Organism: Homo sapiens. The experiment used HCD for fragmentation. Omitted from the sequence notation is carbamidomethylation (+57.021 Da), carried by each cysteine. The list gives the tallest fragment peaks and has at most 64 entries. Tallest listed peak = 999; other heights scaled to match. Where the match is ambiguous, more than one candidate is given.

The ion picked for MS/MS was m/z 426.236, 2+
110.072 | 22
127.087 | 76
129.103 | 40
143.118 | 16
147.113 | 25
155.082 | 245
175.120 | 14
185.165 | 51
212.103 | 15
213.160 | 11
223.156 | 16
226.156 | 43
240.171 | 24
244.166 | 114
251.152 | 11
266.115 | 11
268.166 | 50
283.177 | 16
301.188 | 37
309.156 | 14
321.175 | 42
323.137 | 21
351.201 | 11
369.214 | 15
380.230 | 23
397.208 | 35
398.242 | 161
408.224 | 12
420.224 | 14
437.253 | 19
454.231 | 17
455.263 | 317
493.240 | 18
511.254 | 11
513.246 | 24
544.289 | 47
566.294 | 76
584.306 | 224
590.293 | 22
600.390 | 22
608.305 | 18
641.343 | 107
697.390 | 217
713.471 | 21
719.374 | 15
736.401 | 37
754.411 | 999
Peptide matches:
#1 PGLEGPGPK - 0.99
Molecular formula: C38H62N10O12 | Monoisotopic mass: 850.4549 Da | Backbone bonds with an ion: 8 of 8 | Protein match: Class A basic helix-loop-helix protein 15 (BHLHA15, Q7RTS1) | Species: Homo sapiens | Order not shown by the fragments: none
Peak labels: 754.411 y8; 455.263 y5; 155.082 b2; 584.306 y6; 697.390 y7; 398.242 y4; 244.166 y2; 127.087 a2; 566.294 y6-18; 268.166 b3; 226.156 y2-18; 129.103 y1-18; 736.401 y8-18; 301.188 y3; 397.208 b4; 147.113 y1; 240.171 a3; 380.230 y4-18; 590.293 b7-18; 608.305 b7; 454.231 b5; 283.177 y3-18; 369.214 a4; 212.103 internal GPG; 309.156 internal GPGP